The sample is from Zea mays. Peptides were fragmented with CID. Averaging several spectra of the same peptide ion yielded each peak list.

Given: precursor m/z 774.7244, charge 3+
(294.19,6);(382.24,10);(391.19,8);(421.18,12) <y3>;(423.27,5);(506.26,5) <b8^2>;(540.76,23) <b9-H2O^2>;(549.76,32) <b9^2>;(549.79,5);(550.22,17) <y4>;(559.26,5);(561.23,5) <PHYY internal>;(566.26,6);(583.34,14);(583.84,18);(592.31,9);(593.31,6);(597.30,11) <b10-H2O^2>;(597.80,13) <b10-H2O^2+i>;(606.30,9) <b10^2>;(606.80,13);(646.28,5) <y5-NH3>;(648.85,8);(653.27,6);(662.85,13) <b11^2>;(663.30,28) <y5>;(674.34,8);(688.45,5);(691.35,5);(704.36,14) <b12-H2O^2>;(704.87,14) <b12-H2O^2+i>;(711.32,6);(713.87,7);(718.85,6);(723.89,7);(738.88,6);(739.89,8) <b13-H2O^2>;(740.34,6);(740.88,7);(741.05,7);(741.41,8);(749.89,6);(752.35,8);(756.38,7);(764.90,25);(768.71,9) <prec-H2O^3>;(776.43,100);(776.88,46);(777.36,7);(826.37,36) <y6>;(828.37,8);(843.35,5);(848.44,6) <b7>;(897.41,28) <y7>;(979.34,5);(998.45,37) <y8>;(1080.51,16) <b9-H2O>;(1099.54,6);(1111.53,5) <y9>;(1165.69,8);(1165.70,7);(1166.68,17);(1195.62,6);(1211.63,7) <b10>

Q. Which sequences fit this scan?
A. IISHPHYYSLLTAYLEC[Carbamidomethyl]NK
How sure: confident, 99%